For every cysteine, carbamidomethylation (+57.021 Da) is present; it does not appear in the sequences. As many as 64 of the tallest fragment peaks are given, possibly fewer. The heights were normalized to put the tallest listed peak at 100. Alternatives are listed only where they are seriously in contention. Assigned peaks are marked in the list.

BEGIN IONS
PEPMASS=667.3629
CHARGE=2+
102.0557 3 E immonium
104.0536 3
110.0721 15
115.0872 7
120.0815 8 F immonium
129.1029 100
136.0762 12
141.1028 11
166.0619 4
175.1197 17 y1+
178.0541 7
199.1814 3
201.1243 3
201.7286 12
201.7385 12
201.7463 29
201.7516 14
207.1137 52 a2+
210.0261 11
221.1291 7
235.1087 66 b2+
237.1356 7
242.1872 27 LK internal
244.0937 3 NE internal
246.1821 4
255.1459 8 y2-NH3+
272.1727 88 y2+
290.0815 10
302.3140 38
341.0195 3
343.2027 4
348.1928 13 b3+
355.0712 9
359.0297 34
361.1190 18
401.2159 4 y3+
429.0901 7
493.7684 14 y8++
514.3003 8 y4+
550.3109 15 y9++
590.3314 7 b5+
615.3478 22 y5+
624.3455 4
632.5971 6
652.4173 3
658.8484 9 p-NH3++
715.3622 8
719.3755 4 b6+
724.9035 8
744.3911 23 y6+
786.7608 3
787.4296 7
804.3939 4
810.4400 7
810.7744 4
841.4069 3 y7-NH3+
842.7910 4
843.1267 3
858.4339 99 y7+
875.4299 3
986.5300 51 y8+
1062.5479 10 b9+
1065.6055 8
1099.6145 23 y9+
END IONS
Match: SFLKNETLEPR
Assignment confidence: 0.99
Monoisotopic mass: 1332.7038 Da | Precursor mass error: +5.6 ppm | Share of listed intensity explained: 56% | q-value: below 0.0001 | Protein's organism: Bos taurus | Observed mass: 1332.711 Da

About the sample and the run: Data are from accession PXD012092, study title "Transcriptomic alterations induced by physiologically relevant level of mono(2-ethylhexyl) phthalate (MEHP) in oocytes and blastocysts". Species: Bos taurus. Recorded for this sample: material: in vitro matured oocytes (pool of 200). Protein cleavage by trypsin. The instrument in this experiment was Q Exactive.